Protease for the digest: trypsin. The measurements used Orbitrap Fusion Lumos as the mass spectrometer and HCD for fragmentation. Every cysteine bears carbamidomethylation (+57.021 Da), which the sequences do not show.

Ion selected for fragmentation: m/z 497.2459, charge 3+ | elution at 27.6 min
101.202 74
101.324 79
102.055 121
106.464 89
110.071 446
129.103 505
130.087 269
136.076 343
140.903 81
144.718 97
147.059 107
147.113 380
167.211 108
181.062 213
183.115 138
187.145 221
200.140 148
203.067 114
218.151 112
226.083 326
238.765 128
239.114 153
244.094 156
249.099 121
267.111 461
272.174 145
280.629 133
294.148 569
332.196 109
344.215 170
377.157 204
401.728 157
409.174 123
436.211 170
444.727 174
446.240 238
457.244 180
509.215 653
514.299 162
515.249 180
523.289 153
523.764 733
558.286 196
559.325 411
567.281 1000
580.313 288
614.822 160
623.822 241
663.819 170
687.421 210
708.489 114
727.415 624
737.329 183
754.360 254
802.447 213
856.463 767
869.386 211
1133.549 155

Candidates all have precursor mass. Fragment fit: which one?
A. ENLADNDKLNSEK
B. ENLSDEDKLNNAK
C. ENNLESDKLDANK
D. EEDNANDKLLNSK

B. Matches among the b and y ions: 6 for A, 14 for B, 4 for C and 1 for D.

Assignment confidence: secure
Peaks accounted for: 147.113: y1; 218.151: y2; 332.196: y3; 446.240: y4; 559.325: y5; 687.421: y6; 344.215: y6++; 802.447: y7; 401.728: y7++; 523.764: y9++; 1133.549: y10; 567.281: y10++; 623.822: y11++; 244.094: b2; 129.103: y1-H2O; 130.087: y1-NH3; 200.140: y2-H2O; 457.244: y8-H2O++; 515.249: y9-NH3++; 614.822: y11-H2O++; 226.083: b2-H2O; 102.055: a1